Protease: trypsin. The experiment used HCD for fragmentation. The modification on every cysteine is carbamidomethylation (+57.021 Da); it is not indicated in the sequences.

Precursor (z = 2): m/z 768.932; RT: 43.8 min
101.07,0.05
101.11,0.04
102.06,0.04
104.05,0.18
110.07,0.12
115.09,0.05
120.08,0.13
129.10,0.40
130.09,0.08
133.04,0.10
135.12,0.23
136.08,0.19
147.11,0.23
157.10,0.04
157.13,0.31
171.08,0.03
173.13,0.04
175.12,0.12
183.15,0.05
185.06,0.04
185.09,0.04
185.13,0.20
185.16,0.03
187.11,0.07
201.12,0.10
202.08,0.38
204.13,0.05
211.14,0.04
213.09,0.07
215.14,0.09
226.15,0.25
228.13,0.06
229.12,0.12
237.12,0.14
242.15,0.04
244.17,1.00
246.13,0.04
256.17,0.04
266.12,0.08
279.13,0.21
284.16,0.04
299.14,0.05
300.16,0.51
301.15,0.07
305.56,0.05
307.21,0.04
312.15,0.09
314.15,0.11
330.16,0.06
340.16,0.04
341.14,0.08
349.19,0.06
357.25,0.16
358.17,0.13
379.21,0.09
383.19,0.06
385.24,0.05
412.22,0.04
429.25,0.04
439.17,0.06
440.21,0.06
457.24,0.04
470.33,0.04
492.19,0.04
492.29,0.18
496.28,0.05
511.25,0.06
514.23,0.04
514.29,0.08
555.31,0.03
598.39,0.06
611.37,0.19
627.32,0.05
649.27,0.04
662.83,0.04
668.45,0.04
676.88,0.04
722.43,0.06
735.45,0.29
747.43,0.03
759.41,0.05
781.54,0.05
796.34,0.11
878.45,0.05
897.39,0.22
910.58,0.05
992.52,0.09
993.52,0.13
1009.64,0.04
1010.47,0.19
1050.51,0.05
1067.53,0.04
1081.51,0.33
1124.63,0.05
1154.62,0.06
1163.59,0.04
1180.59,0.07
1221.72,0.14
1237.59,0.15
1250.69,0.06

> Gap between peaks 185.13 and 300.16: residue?
Peak-to-peak difference 115.03; matches aspartate (D), residue mass 115.03.

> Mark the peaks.
147.11: y1 +K
244.17: y2 +P
357.25: y3 +L
470.33: y4 +I
598.39: y5 +Q
735.45: y6 +H
1124.63: y9 +TMR(+0.98)
185.13: b2 +AL
300.16: b3 +D
514.29: b5 +LT
1067.53: b9
129.10: y1-H2O
130.09: y1-NH3
226.15: y2-H2O
496.28: b5-H2O
627.32: b6-H2O
1050.51: b9-NH3
1163.59: b10-NH3
157.13: a2
312.15: internal DLT-H2O
330.16: internal DLT
379.21: internal HQI
492.29: internal HQIL
101.07: immonium Q
101.11: immonium K
104.05: immonium M
110.07: immonium H

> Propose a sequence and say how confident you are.
  ALDLTMR(+0.98)HQILPK (prob. 0.90)

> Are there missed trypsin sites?
None.